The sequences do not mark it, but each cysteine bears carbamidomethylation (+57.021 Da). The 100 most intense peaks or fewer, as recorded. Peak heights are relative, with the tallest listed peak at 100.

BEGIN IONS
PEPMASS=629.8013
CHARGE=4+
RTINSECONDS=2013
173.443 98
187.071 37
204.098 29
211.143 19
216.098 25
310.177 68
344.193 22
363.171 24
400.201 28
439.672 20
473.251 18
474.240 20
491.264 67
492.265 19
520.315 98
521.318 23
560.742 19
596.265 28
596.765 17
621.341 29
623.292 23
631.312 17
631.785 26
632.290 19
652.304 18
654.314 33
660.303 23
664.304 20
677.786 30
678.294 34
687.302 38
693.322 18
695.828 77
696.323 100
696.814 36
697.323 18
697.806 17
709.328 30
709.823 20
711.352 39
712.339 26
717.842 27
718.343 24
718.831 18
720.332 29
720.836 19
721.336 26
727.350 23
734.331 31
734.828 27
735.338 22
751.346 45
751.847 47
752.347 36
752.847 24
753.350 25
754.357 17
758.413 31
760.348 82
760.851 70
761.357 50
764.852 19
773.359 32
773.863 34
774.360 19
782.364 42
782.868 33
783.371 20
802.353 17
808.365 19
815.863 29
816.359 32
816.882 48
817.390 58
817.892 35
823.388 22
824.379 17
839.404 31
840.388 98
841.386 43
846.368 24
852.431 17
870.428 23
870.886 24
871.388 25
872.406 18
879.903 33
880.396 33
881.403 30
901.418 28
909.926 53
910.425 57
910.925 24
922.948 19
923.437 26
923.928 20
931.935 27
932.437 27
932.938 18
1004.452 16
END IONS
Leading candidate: KSQFYGEIEAYLYQHTPLYK plus a calcium ion in place of two protons (+37.947 Da), site not determined 90%
Protein match: Major outer membrane protein (HMPREF0397_1003, D5RCR8) | Protein positions: 260-279 | Taxon: Fusobacterium nucleatum
Ions assigned: 310.18 is y2+, 520.32 is y4+, 758.41 is y6+, 782.36 is y12++, 931.94 is y15++, 344.19 is b3+, 491.26 is b4+, 654.31 is b5+, 711.35 is b6+, 840.39 is b7+, 560.74 is b9++, 596.27 is b10++, 677.79 is b11++, 734.33 is b12++, 815.86 is b13++, 879.90 is b14++, 773.36 is y12-H2O++, 773.86 is y12-NH3++, 922.95 is y15-H2O++, 923.44 is y15-NH3++, 1004.45 is y16-H2O++, 473.25 is b4-H2O+, 474.24 is b4-NH3+, 870.89 is b14-H2O++, 839.40 is p+++, 363.17 is internal SQF, 492.27 is b4+ 13C, 521.32 is y4+ 13C, 596.77 is b10++ 13C, 678.29 is b11++ 13C, 734.83 is b12++ 13C, 774.36 is y12-NH3++ 13C, 782.87 is y12++ 13C, 783.37 is y12++ 13C2, 816.36 is b13++ 13C, 841.39 is b7+ 13C, 871.39 is b14-H2O++ 13C, 932.44 is y15++ 13C, 932.94 is y15++ 13C2

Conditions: The biological source of the sample is Fusobacterium nucleatum subsp. nucleatum ATCC 23726. The protease used was trypsin. Fragmentation was carried out by HCD, with Orbitrap Fusion as the instrument.